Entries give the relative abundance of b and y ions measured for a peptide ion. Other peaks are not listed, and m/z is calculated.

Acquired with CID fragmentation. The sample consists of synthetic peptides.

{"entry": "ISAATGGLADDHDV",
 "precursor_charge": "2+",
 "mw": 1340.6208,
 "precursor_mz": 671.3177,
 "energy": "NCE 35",
 "mz": [1141.512, 1109.522, 1070.475, 999.438, 898.390, 857.436, 841.369, 784.347, 742.409, 614.776, 612.778, 600.226, 571.260, 558.288, 555.265, 501.267, 485.199, 370.172, 343.198],
 "rel_int": [120, 40, 120, 360, 520, 80, 200, 80, 40, 120, 1000, 240, 160, 80, 80, 40, 120, 80, 80],
 "ann": ["y12+", "b12+", "y11+", "y10+", "y9+", "b10+", "y8+", "y7+", "b9+", "y13++", "b13++", "y5+", "y12++", "b7+", "b12++", "b6+", "y4+", "y3+", "b4+"]}

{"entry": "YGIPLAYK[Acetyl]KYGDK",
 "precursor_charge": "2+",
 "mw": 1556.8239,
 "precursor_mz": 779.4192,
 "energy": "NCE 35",
 "mz": [1411.726, 1296.699, 1239.677, 1224.662, 1127.609, 1076.614, 1014.525, 948.519, 943.488, 706.366, 697.888, 669.377, 615.350, 612.835, 610.320, 564.308, 544.313, 507.766, 482.225, 431.229, 334.176, 319.161],
 "rel_int": [60, 10, 20, 270, 40, 20, 150, 20, 130, 10, 30, 50, 30, 1000, 30, 20, 20, 30, 50, 10, 20, 20],
 "ann": ["b12+", "b11+", "b10+", "y10+", "y9+", "b9+", "y8+", "b8+", "y7+", "b12++", "y12++", "y11++", "b6+", "y10++", "y5+", "y9++", "b5+", "y8++", "y4+", "b4+", "b3+", "y3+"]}

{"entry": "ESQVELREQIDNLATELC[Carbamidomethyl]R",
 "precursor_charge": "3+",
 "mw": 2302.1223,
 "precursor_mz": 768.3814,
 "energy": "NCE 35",
 "mz": [1441.692, 1332.658, 1327.649, 1212.622, 1204.599, 1099.538, 1091.515, 1087.547, 1065.013, 1044.031, 984.997, 980.002, 976.488, 971.479, 930.468, 928.455, 865.946, 863.934, 862.445, 842.437, 813.410, 809.404, 777.892, 749.361, 731.354, 721.350, 686.336, 678.324, 666.832, 664.328, 606.815, 602.803, 577.276, 573.251, 550.273, 546.261, 488.748, 486.243, 448.234, 444.209, 375.184, 345.140, 339.666, 335.150],
 "rel_int": [10, 50, 40, 40, 30, 50, 160, 10, 240, 20, 90, 180, 210, 130, 300, 250, 200, 100, 80, 20, 450, 150, 250, 1000, 130, 260, 50, 750, 130, 110, 150, 70, 260, 30, 80, 20, 40, 40, 220, 30, 10, 10, 20, 130],
 "ann": ["b12+", "y11+", "b11+", "b10+", "y10+", "b9+", "y9+", "y18++", "b18++", "y17++", "b17++", "y16++", "y8+", "b8+", "y15++", "b16++", "y14++", "b15++", "y7+", "b7+", "b14++", "y13++", "b13++", "y6+", "y12++", "b12++", "b6+", "y5+", "y11++", "b11++", "b10++", "y10++", "y4+", "b5+", "b9++", "y9++", "y8++", "b8++", "y3+", "b4+", "y6++", "b3+", "y5++", "y2+"]}